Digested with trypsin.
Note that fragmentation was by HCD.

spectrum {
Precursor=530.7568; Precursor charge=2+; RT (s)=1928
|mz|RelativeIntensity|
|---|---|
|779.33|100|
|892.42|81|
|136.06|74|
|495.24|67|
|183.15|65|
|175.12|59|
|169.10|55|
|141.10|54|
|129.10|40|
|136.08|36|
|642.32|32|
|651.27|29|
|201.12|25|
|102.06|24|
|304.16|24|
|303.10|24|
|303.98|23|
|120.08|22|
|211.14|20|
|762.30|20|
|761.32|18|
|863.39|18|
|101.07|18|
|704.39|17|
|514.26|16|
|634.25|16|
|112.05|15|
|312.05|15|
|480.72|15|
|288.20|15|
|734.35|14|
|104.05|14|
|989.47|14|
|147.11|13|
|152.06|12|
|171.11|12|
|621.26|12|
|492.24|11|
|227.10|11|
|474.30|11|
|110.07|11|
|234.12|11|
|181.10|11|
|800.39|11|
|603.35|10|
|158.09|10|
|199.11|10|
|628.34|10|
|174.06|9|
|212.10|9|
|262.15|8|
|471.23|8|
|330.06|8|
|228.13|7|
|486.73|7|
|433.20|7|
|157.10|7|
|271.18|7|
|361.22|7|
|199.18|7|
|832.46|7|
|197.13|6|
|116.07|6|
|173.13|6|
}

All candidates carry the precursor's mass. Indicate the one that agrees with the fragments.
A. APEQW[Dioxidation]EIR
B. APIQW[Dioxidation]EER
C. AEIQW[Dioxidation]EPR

B (APIQW[Dioxidation]EER). Number of matched b and y ions: 6 for A, 9 for B and 3 for C.

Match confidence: 90%
Fragment matches: {"y1": 175.12, "y2": 304.16, "y3": 433.20, "y4": 651.27, "y5": 779.33, "y6": 892.42, "y7": 989.47, "y7^2": 495.24, "b2": 169.10, "y1-NH3": 158.09, "y4-NH3": 634.25, "y5-H2O": 761.32, "y5-NH3": 762.30, "y7-NH3^2": 486.73, "a2": 141.10, "int(PI-CO)": 183.15, "int(PI)": 211.14, "Imm-Q": 101.07, "Imm-E": 102.06}